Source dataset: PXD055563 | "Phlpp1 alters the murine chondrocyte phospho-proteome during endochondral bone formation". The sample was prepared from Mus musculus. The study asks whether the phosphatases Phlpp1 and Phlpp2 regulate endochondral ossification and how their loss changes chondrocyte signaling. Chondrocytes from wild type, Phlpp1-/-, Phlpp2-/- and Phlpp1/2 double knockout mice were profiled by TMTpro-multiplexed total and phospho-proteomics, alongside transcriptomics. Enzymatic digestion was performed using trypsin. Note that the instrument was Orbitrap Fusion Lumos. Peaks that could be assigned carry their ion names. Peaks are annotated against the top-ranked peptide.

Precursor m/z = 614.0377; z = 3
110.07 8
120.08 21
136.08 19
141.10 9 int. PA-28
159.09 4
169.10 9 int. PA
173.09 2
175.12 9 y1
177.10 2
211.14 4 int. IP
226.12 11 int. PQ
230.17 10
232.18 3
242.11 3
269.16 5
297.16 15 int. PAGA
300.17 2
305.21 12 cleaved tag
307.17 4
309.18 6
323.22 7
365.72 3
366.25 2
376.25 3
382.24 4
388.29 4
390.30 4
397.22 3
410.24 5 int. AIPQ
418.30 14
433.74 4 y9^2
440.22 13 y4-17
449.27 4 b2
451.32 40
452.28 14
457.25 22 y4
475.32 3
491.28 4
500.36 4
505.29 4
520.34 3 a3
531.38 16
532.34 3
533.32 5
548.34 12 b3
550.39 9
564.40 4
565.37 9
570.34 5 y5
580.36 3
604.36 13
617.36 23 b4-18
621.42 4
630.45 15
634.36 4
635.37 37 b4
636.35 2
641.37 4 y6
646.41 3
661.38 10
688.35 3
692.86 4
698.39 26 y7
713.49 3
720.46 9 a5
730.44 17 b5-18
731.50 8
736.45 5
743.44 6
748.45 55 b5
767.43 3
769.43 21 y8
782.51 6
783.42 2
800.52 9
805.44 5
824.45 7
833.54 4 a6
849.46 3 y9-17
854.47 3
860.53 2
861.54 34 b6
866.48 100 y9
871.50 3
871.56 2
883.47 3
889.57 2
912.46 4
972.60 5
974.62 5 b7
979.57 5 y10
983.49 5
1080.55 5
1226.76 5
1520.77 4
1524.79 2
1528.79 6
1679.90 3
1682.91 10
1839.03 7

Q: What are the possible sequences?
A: [TMTpro]-SGVSLLIPAGAIPQGR
Posterior probability: 99%

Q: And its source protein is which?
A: Netrin receptor UNC5C (Unc5c, O08747), residues 548 to 563.

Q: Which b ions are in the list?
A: b2, b3, b4, b5, b6 and b7.

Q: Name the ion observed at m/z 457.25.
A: The signal at m/z 457.25 is annotated y4: the last 4 residues (PQGR), charge 1+.

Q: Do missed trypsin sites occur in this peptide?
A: Zero.